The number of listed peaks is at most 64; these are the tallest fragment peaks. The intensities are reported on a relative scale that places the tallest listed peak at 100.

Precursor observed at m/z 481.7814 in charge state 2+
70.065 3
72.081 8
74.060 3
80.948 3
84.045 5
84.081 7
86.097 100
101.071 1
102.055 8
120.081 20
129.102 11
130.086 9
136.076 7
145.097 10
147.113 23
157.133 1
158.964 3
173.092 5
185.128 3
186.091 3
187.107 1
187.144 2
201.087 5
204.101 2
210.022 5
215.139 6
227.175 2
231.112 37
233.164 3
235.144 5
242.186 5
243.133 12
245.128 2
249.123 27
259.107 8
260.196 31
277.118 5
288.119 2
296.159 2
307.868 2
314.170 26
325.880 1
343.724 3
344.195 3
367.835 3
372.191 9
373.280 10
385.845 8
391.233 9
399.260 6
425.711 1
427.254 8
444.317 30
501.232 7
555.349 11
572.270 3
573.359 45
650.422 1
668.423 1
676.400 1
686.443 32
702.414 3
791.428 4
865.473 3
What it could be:
* EFLEAILK (0.99)
Mods: none; Elemental formula: C46H75N9O13; Error: -0.2 ppm; Matched intensity: 77%; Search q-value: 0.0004; Precursor neutral mass: 961.548 Da; Order taken from the database: E1-F2
What each peak is: 86.10 -> imm. L/I; 573.36 -> y5; 686.44 -> y6; 260.20 -> y2; 444.32 -> y4; 249.12 -> a2; 314.17 -> int. LEA; 147.11 -> y1; 120.08 -> imm. F; 243.13 -> int. LE; 555.35 -> y5-H2O; 129.10 -> y1-H2O; 373.28 -> y3; 130.09 -> y1-NH3; 372.19 -> b3-H2O; 427.25 -> int. LEAI; 102.06 -> a1; 259.11 -> b2-H2O; 501.23 -> b4-H2O; 84.08 -> imm. K-NH3; 215.14 -> int. LE-CO; 242.19 -> y2-H2O; 201.09 -> int. EA; 277.12 -> b2; 84.05 -> imm. E-H2O; 173.09 -> int. EA-CO; 343.72 -> y6 2+; 185.13 -> int. AI; 572.27 -> b5-H2O; 296.16 -> int. LEA-H2O; 227.18 -> int. IL; 157.13 -> int. AI-CO

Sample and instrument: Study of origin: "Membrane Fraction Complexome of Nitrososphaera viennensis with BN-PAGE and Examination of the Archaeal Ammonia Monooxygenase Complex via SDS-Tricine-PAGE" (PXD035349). Sample origin: Nitrososphaera viennensis EN76. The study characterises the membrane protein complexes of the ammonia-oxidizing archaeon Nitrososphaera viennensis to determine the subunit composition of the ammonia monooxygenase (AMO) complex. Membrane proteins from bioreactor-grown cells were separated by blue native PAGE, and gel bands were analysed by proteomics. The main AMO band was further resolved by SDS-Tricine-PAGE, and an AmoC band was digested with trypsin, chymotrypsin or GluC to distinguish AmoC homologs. The proteins had been digested by trypsin. These spectra were measured on Q Exactive HF. Fragment m/z values are singly charged equivalents where a charge could be assigned, and as recorded otherwise.